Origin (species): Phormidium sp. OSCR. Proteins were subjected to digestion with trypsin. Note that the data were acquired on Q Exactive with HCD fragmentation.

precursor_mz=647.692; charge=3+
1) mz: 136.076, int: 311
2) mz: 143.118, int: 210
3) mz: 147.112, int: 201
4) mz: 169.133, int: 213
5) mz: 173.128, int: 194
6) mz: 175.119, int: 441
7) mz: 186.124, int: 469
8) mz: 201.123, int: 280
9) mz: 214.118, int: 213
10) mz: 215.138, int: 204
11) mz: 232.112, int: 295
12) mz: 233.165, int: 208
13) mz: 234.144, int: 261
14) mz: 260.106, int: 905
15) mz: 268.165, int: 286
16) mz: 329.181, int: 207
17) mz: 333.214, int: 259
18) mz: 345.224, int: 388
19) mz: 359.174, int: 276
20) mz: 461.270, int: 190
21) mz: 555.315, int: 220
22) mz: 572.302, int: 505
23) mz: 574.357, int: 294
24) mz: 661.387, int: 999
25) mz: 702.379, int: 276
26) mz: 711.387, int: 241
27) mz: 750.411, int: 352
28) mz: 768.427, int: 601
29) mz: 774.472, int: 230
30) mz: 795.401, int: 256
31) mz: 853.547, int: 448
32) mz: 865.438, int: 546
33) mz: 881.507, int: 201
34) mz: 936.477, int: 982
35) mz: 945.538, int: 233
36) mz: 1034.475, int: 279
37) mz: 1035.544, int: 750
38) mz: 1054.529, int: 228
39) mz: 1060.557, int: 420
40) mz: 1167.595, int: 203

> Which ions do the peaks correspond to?
mz,ion
147.112,y1 +K
234.144,y2 +S
333.214,y3 +V
461.270,y4 +Q
574.357,y5 +L
661.387,y6 +S
774.472,y7 +I
945.538,y9 +GN
1060.557,y10 +D
214.118,b2 +NV
572.302,b5 +KET
768.427,b7 +PV
881.507,b8 +L
1167.595,b11 +DGN
750.411,b7-H2O
1035.544,b10-H2O
186.124,a2
173.128,int. IS-CO
201.123,int. IS
329.181,int. SLQ

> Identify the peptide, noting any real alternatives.
NVKETPVLDGNISLQVSK - very high, 99%

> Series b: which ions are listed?
b2, b5, b7, b8 and b11.

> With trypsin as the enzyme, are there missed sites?
Uncut after K3; total 1.

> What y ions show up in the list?
y1, y2, y3, y4, y5, y6, y7, y9 and y10.